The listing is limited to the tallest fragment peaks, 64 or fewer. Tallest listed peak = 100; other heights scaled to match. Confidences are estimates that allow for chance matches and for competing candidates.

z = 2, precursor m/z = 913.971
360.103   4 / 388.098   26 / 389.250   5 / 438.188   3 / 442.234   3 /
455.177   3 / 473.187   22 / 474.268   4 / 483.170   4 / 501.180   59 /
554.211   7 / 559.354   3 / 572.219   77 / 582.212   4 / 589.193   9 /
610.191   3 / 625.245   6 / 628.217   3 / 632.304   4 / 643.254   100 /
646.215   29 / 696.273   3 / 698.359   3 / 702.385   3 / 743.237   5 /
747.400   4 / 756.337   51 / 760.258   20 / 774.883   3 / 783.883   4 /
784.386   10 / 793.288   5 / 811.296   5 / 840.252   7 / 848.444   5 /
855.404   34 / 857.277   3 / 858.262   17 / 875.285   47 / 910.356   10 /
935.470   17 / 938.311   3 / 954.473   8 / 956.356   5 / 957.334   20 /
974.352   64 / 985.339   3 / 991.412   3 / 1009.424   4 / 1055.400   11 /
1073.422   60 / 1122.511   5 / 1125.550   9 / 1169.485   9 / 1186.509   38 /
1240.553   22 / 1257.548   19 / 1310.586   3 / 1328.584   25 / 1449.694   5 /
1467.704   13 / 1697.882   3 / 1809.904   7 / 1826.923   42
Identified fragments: y3 at 389.250; y6 at 747.400; y7 at 848.444; y8 at 935.470; y9 at 1125.550; y13 at 1467.704; y14^2 at 783.883; b5 at 474.268; b7 at 702.385; y13-18 at 1449.694; y14-18^2 at 774.883; precursor at 1826.923
Possible identities:
1. LFVGGLDW(+3.99)STTQETLR - 0.40
2. none of these - 0.60

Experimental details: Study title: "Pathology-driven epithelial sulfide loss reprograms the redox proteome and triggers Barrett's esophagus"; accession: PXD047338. The sample material stems from Homo sapiens. Sample conditions: material: esophageal biopsy. Proteins were subjected to digestion with trypsin. Mass spectrometer used: timsTOF Pro 2.